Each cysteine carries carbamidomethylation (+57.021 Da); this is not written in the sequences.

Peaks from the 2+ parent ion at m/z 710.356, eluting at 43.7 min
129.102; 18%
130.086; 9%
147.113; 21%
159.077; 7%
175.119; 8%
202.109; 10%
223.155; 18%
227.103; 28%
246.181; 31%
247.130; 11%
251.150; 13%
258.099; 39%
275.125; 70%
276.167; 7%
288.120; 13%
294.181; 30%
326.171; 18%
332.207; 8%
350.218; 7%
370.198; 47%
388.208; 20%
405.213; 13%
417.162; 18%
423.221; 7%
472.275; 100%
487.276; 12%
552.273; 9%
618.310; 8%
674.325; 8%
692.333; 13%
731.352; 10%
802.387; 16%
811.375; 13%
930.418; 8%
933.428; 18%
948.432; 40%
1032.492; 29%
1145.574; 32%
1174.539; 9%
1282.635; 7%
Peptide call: HHIVMAGSDPEVK, probability 99%
Modified residues: none; Formula: C61H98N18O19S; Matched intensity: 76%; Cleavages seen: 10 of 12; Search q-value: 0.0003; Measured neutral mass: 1418.697 Da; Peptide ends: one end was not made by the enzyme; Stretches of unproven order: S8-D9, P10-E11
Peak identities: y4 472.275 | b2 275.125 | b3-H2O 370.198 | b9 948.432 | y11 1145.574 | y2 246.181 | y10 1032.492 | internal-PE 227.103 | y1 147.113 | b3 388.208 | y9 933.428 | internal-HI-CO 223.155 | y1-H2O 129.102 | internal-PEV 326.171 | y8 802.387 | internal-HI 251.150 | b4 487.276 | a2 247.130 | y7 731.352 | b11 1174.539 | y1-NH3 130.086 | b5 618.310 | b9-H2O 930.418 | y6 674.325 | internal-HIV 350.218 | y12 1282.635

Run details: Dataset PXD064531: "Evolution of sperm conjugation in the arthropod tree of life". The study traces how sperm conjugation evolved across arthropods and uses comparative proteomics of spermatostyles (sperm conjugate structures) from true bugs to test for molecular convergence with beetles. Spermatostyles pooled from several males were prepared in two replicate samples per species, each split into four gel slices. Sample details: organism: Cuerna striata; material: spermatostyles (pooled from several males); extract: SDS-PAGE gel slice, in-gel tryptic digest; fraction: gel slice 4. Digested with trypsin. MS instrument: Orbitrap Fusion Lumos.